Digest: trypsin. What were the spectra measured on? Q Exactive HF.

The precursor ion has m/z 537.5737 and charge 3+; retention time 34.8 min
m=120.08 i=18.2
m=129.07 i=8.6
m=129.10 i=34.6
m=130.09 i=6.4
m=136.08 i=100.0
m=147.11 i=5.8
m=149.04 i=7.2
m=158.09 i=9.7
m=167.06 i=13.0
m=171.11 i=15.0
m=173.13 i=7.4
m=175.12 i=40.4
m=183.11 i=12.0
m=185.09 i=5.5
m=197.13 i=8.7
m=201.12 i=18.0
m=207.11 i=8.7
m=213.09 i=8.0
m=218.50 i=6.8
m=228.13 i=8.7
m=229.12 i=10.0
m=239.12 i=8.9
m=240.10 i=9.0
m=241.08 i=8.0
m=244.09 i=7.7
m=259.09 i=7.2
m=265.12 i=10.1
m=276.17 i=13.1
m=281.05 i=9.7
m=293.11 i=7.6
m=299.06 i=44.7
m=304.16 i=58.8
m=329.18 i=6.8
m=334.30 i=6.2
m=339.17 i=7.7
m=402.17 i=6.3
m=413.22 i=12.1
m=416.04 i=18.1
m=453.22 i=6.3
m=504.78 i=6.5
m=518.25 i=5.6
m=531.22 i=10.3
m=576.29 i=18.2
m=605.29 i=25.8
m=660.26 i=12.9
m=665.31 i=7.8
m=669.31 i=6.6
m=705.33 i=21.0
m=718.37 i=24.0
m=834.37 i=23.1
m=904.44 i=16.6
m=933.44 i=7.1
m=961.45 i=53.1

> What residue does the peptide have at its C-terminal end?
R = arginine.

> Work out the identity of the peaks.
ion	m/z
Y immonium	136.08
a2+	158.09
y1+	175.12
y3++	207.11
b3-H2O+	239.12
b3-NH3+	240.10
y2+	276.17
y3+	413.22
b5-H2O+	531.22
y4+	576.29
b6-H2O+	660.26
y5+	705.33
y6+	834.37
y7+	933.44

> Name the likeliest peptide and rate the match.
QGAYEEVEEYHTR
ID confidence: 99%
Probably mixed in: IGGELSVDER/2 at m/z 537.77, with b2+ 171.11, b3+ 228.13, y2+ 304.16, y4+ 518.25, y5+ 605.29, y6+ 718.37, y8+ 904.44, y9+ 961.45